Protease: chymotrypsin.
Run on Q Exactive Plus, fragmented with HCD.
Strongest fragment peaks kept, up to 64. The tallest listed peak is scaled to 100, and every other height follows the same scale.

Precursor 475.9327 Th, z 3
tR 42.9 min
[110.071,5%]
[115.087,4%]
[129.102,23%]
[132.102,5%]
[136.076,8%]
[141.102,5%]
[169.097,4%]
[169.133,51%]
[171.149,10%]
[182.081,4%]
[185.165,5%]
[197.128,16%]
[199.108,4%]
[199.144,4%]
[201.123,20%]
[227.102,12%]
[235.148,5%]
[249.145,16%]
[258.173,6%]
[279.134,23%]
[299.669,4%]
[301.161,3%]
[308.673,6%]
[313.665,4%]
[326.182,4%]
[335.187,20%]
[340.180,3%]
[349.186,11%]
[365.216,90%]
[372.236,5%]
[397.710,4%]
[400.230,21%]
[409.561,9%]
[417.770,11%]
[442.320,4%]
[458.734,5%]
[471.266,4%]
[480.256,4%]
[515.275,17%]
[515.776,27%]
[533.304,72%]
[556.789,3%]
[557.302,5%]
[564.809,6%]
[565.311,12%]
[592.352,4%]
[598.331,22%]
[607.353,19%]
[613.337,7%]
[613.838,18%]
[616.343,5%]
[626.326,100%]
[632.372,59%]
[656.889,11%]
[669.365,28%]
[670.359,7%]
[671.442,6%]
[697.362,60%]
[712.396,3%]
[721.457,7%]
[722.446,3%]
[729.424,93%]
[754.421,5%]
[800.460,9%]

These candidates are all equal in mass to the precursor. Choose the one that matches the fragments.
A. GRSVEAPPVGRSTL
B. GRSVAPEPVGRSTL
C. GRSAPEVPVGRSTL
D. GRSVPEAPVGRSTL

Chosen: D (GRSVPEAPVGRSTL). A count of matched b and y ions gives 10 for A, 11 for B, 9 for C and 14 for D.

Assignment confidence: confident, 99%
Annotated peaks: 132.102 -> y1 | 141.102 -> int AP-CO | 169.097 -> int AP | 169.133 -> int VP-CO | 197.128 -> int VP | 199.108 -> int PE-CO | 227.102 -> int PE | 249.145 -> b5^2 | 301.161 -> b3 | 313.665 -> b6^2 | 340.180 -> b7-H2O^2 | 349.186 -> b7^2 | 365.216 -> y7^2 | 372.236 -> a4 | 397.710 -> b8^2 | 400.230 -> b4 | 480.256 -> b5-NH3 | 533.304 -> y5 | 598.331 -> a6 | 626.326 -> b6 | 632.372 -> y6 | 669.365 -> a7 | 697.362 -> b7 | 712.396 -> y7-NH3 | 729.424 -> y7 | 800.460 -> y8